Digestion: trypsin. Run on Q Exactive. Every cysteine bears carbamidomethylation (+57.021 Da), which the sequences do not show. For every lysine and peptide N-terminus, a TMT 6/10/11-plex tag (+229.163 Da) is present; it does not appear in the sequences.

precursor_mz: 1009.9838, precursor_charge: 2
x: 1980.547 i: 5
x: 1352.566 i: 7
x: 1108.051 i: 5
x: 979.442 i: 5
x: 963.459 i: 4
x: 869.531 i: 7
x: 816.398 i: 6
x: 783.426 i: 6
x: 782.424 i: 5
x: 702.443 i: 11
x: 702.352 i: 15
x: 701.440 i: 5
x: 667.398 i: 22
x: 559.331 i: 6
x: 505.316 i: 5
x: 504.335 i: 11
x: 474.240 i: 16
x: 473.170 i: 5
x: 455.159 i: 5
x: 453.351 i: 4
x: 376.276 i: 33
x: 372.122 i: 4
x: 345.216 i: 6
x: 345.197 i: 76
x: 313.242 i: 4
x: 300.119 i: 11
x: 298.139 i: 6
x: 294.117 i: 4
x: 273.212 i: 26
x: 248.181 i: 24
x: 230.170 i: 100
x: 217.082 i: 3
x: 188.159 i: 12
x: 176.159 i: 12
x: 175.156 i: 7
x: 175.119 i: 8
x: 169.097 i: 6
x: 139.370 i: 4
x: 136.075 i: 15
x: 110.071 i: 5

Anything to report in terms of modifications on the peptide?
Yes. To be listed: deamidation on N1.

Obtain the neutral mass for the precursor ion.
2017.953 Da = 2 × (m/z − 1.00728).

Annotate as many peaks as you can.
y1+ (376.28), y2+ (504.34), y3+ (667.40), y4+ (782.42), b1+ (345.20), b2+ (474.24), b4+ (702.35), b5+ (816.40), b9+ (1352.57), a3+ (559.33), imm. Y (136.08), cleaved tag (230.17)

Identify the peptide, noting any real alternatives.
N[Deamidated]EIDNYEEDYQK
Reliability: 0.99